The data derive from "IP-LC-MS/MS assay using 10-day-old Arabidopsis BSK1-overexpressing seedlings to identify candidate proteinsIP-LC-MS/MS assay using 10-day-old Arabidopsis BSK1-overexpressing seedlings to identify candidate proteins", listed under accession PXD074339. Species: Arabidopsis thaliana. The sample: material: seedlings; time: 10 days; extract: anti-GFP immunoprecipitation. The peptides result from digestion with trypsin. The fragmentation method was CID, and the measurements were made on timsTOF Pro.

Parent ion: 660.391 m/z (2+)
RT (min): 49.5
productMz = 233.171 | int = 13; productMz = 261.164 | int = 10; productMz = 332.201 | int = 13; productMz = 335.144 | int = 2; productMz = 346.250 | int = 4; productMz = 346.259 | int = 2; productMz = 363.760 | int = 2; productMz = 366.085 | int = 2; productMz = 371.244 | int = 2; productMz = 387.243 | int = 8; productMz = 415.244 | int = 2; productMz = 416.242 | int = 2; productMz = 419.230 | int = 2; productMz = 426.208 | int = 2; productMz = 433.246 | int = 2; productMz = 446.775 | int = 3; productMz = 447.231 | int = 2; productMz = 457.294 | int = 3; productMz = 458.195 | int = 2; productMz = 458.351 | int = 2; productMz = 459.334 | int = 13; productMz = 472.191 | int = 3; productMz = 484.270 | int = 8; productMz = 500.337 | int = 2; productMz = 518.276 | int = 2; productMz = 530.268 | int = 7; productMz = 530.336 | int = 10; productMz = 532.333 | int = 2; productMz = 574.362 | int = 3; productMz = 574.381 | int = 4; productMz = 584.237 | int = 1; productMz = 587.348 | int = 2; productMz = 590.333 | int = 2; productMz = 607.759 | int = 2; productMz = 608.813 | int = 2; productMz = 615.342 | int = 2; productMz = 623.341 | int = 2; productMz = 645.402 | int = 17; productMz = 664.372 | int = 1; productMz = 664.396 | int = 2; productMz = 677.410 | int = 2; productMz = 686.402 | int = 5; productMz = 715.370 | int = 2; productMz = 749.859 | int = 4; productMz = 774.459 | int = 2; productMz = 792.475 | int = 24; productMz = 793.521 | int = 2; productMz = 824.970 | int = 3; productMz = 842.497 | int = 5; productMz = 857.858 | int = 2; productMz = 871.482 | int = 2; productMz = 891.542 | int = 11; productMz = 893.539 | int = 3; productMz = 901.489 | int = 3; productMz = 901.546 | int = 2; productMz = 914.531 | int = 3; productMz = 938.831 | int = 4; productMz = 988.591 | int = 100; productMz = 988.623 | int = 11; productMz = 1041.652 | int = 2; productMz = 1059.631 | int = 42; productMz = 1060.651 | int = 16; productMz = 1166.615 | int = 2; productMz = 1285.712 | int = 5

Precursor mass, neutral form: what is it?
Applying (m/z − 1.00728) × 2 yields 1318.767 Da.

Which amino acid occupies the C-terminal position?
Lysine, written K.

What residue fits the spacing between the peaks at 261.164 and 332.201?
The separation is 71.037, consistent with alanine (A) at residue mass 71.037.

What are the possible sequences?
FIAPVFADLAKK
Confidence in the match: confident

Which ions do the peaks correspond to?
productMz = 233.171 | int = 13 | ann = a2; productMz = 261.164 | int = 10 | ann = b2; productMz = 332.201 | int = 13 | ann = b3; productMz = 335.144 | int = 2 | ann = ?; productMz = 346.250 | int = 4 | ann = y3; productMz = 346.259 | int = 2 | ann = ?; productMz = 363.760 | int = 2 | ann = ?; productMz = 366.085 | int = 2 | ann = ?; productMz = 371.244 | int = 2 | ann = ?; productMz = 387.243 | int = 8 | ann = ?; productMz = 415.244 | int = 2 | ann = ?; productMz = 416.242 | int = 2 | ann = ?; productMz = 419.230 | int = 2 | ann = ?; productMz = 426.208 | int = 2 | ann = ?; productMz = 433.246 | int = 2 | ann = ?; productMz = 446.775 | int = 3 | ann = ?; productMz = 447.231 | int = 2 | ann = int FADL; productMz = 457.294 | int = 3 | ann = ?; productMz = 458.195 | int = 2 | ann = ?; productMz = 458.351 | int = 2 | ann = ?; productMz = 459.334 | int = 13 | ann = y4; productMz = 472.191 | int = 3 | ann = ?; productMz = 484.270 | int = 8 | ann = ?; productMz = 500.337 | int = 2 | ann = ?; productMz = 518.276 | int = 2 | ann = ?; productMz = 530.268 | int = 7 | ann = int PVFAD; productMz = 530.336 | int = 10 | ann = ?; productMz = 532.333 | int = 2 | ann = ?; productMz = 574.362 | int = 3 | ann = y5; productMz = 574.381 | int = 4 | ann = ?; productMz = 584.237 | int = 1 | ann = ?; productMz = 587.348 | int = 2 | ann = b11(2+); productMz = 590.333 | int = 2 | ann = ?; productMz = 607.759 | int = 2 | ann = ?; productMz = 608.813 | int = 2 | ann = ?; productMz = 615.342 | int = 2 | ann = ?; productMz = 623.341 | int = 2 | ann = ?; productMz = 645.402 | int = 17 | ann = y6; productMz = 664.372 | int = 1 | ann = ?; productMz = 664.396 | int = 2 | ann = ?; productMz = 677.410 | int = 2 | ann = ?; productMz = 686.402 | int = 5 | ann = ?; productMz = 715.370 | int = 2 | ann = ?; productMz = 749.859 | int = 4 | ann = ?; productMz = 774.459 | int = 2 | ann = y7-H2O; productMz = 792.475 | int = 24 | ann = y7; productMz = 793.521 | int = 2 | ann = ?; productMz = 824.970 | int = 3 | ann = ?; productMz = 842.497 | int = 5 | ann = ?; productMz = 857.858 | int = 2 | ann = ?; productMz = 871.482 | int = 2 | ann = ?; productMz = 891.542 | int = 11 | ann = y8; productMz = 893.539 | int = 3 | ann = ?; productMz = 901.489 | int = 3 | ann = ?; productMz = 901.546 | int = 2 | ann = ?; productMz = 914.531 | int = 3 | ann = ?; productMz = 938.831 | int = 4 | ann = ?; productMz = 988.591 | int = 100 | ann = y9; productMz = 988.623 | int = 11 | ann = ?; productMz = 1041.652 | int = 2 | ann = ?; productMz = 1059.631 | int = 42 | ann = y10; productMz = 1060.651 | int = 16 | ann = ?; productMz = 1166.615 | int = 2 | ann = ?; productMz = 1285.712 | int = 5 | ann = ?

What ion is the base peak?
m/z: 988.591 | Ion: y9 | Description: the last 9 residues (PVFADLAKK), charge 1+

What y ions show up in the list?
y3, y4, y5, y6, y7, y8, y9 and y10.